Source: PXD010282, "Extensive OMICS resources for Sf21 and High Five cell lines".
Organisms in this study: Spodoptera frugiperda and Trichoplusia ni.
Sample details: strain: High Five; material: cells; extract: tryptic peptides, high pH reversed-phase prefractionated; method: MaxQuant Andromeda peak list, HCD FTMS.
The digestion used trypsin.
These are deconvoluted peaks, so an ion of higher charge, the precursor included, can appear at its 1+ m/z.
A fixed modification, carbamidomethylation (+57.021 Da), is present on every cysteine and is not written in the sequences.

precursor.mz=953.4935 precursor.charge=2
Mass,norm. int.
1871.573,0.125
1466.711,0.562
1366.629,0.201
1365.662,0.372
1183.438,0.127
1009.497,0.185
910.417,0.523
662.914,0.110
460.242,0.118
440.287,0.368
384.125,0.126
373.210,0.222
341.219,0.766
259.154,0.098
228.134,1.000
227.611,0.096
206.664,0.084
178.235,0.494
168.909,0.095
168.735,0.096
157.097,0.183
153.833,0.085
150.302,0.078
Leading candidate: (carb)-LALVTGGEIVSTFDSPEK
Probability correct: 90%
Alternatives: n/a
Modified residues: carbamylation on the N-terminus
Chemical formula: C84H136N20O30
Calculated mass: 1904.9731 Da
Precursor mass error: -0.4 ppm
Share of listed intensity explained: 70%
Bond coverage: 9 of 17
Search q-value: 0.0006
Protein's organism: Trichoplusia ni
Order taken from the database: G6-I9, S11-D14, P16-K18
Assignments: 373.210 (y3), 460.242 (y4), 910.417 (y8), 1009.497 (y9), 1365.662 (y13), 1466.711 (y14), 157.097 (b1), 228.134 (b2), 341.219 (b3), 440.287 (b4)